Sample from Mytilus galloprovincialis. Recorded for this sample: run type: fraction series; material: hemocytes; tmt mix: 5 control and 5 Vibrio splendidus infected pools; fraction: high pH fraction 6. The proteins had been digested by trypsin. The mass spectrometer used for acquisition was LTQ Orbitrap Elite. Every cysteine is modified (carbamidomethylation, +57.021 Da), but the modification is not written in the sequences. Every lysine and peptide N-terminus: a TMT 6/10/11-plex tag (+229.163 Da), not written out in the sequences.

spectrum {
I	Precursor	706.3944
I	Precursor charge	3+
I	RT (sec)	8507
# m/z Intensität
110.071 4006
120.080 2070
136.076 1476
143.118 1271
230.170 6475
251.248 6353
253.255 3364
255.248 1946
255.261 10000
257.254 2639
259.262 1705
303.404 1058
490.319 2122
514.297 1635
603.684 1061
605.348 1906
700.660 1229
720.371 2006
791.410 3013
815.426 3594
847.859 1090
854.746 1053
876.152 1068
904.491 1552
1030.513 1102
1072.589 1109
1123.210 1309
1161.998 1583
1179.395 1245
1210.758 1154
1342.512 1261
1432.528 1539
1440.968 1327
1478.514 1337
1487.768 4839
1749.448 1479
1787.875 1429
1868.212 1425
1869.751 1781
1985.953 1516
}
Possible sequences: {"FHTEALTALLADDNK": "firm, 99%"}
Modified residues: only the fixed ones
Elemental formula: C89[13C]8H155N21[15N]2O29
Error: +2.1 ppm
Bond coverage: 7 of 14
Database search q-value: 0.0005
Assigned peaks: y2 (490.319), y3 (605.348), y4 (720.371), y5 (791.410), y6 (904.491), b2 (514.297), b5 (815.426), imm. H (110.071), imm. F (120.080), tag ion (230.170)